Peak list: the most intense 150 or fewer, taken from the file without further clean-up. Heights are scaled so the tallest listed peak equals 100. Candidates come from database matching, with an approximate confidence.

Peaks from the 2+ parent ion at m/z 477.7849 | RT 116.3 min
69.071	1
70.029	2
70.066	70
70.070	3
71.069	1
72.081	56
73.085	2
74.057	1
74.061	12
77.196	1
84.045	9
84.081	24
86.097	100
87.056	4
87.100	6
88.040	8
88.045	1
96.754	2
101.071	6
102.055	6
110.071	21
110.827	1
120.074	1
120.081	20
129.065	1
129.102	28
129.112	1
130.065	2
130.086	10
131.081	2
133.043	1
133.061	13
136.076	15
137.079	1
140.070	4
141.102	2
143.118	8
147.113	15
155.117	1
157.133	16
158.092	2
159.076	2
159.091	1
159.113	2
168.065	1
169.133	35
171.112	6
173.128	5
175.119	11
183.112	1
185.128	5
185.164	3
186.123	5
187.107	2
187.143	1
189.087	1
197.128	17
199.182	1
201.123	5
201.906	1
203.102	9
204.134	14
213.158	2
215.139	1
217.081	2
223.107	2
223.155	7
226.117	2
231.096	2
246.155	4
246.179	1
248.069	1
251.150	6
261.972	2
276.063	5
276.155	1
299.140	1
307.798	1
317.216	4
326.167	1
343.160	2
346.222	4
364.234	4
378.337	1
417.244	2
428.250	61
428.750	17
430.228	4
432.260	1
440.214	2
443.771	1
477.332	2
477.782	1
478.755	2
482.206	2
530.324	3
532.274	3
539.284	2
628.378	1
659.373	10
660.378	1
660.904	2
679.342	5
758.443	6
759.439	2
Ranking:
1. VPVENVLGK (98%)
Mods: none
Calculated monoisotopic mass: 953.5546 Da
Matched intensity: 66%
Observed mass: 953.555 Da
Order not shown by the fragments: none
Fragment annotation: 86.10: imm L/I, 70.07: imm P, 428.25: y8++, 72.08: imm V, 169.13: a2, 129.10: y1-H2O, 84.08: imm K-NH3, 197.13: b2, 428.75: y8++ isotope, 147.11: y1, 204.13: y2, 130.09: y1-NH3, 659.37: y6, 84.05: imm E-H2O, 143.12: LG-CO internal, 102.06: imm E, 87.10: imm L/I isotope, 758.44: y7, 171.11: LG internal, 186.12: y2-H2O, 317.22: y3, 87.06: imm N, 185.16: VL-CO internal, 530.32: y5, 187.11: y2-NH3, 539.28: b5, 343.16: VEN internal, 440.21: PVEN internal, 73.09: imm V isotope, 213.16: VL internal, 477.78: precursor++, 660.38: y6 isotope, 71.07: imm P isotope

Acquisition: Sample species: Trichoplax sp. H2. Recorded for this sample: material: whole animals. Peptides were generated by digestion with trypsin. Spectra were acquired by HCD fragmentation; the instrument was Q Exactive.